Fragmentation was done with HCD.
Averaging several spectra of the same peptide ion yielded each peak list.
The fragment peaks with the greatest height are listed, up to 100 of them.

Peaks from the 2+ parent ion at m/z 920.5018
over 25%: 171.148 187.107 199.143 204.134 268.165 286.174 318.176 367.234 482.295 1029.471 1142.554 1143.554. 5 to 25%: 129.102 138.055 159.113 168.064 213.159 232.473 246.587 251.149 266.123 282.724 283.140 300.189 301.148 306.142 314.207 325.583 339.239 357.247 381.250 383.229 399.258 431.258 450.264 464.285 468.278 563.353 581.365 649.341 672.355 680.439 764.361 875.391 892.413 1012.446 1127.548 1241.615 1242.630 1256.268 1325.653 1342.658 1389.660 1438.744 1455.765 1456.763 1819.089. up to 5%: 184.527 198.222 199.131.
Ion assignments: 649.34 y5, 764.36 y6 +D, 892.41 y7 +Q, 1029.47 y8 +H, 1142.55 y9 +L, 1241.62 y10 +V, 1342.66 y11 +T, 1455.77 y12 +L, 199.14 b2 +VV, 286.17 b3 +S, 875.39 y7-17, 1012.45 y8-17, 1325.65 y11-17, 1438.74 y12-17, 268.17 b3-18, 367.23 b4-18, 581.37 b6-18, 680.44 b7-18, 171.15 a2, 159.11 int(VS-28), 187.11 int(VS), 213.16 int(VL), 251.15 int(LH), 266.12 int(HQ), 300.19 int(SVL), 314.21 int(VLT), 399.26 int(VSVL), 1143.55 y9 isotope, 1242.63 y10 isotope, 1456.76 y12 isotope
Candidate: VVSVLTVLHQDW(+15.99)LNGK(+15.99) 0.98
Mods: oxidation on W12 and oxidation on K16
Elemental formula: C83H134N22O25
Share of listed intensity explained: 70%
Residues the ladder does not order: W12-K16